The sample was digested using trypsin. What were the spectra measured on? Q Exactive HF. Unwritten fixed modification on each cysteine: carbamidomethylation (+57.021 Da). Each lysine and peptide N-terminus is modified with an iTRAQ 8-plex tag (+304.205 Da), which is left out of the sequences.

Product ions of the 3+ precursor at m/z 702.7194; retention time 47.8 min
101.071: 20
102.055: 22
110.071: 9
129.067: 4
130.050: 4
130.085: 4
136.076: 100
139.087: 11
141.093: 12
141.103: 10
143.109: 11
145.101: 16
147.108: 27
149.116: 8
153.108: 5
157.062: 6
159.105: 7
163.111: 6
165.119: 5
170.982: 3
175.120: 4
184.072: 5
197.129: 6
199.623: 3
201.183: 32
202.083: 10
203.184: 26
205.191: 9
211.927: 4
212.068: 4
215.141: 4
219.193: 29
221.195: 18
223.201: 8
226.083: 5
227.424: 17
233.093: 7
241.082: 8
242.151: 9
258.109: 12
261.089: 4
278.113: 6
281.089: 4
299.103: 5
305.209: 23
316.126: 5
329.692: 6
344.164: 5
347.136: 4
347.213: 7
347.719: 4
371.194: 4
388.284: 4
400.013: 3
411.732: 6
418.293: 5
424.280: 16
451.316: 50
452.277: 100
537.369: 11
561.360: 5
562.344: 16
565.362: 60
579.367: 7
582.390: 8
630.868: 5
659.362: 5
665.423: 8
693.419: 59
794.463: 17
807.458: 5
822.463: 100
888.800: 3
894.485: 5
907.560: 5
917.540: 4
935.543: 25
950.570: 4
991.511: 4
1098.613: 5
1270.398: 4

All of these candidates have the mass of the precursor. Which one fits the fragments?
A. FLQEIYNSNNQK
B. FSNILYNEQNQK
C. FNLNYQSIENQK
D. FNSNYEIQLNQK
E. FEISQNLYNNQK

A
Match counts for b and y ions: 11 for A, 5 for B, 8 for C, 5 for D and 6 for E.

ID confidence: firm, 99%
Fragment ions: Imm-Q (101.071); Imm-E (102.055); Imm-Y (136.076); int NS-H2O (184.072); int NS (202.083); int QE (258.109); int YN (278.113); whole tag (305.209); y3^2 (347.213); a1 (424.280); y1 (451.316); b1 (452.277); a2 (537.369); y2-H2O (561.360); y2-NH3 (562.344); b2 (565.362); y2 (579.367); a3 (665.423); b3 (693.419); a4 (794.463); y4 (807.458); b4 (822.463); y5 (894.485); b5-H2O (917.540); b5 (935.543); y6-NH3 (991.511); b6 (1098.613)